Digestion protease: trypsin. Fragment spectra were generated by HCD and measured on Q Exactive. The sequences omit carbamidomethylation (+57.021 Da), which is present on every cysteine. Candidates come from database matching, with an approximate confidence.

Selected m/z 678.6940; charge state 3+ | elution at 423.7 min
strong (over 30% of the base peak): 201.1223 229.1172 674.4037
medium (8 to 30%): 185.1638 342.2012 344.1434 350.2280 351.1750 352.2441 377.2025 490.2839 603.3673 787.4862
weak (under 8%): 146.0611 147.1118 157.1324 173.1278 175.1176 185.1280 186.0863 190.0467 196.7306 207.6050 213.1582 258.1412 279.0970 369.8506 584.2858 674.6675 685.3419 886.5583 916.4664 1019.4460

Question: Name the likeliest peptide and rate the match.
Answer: DILDDIYDGQVLAILTEK 0.99

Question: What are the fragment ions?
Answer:
* 201.1223 = a2
* 229.1172 = b2
* 674.4037 = y6
* 787.4862 = y7
* 342.2012 = b3
* 490.2839 = y4
* 377.2025 = y3
* 344.1434 = LDD internal
* 603.3673 = y5
* 185.1638 = VL-CO internal
* 185.1280 = LA internal
* 279.0970 = YD internal
* 213.1582 = VL internal
* 157.1324 = LA-CO internal
* 258.1412 = y2-H2O
* 685.3419 = b6
* 886.5583 = y8
* 186.0863 = GQ internal
* 147.1118 = y1

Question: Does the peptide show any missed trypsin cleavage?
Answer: None present.

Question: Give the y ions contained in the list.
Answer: y1, y3, y4, y5, y6, y7 and y8.

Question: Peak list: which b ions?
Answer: b2, b3 and b6.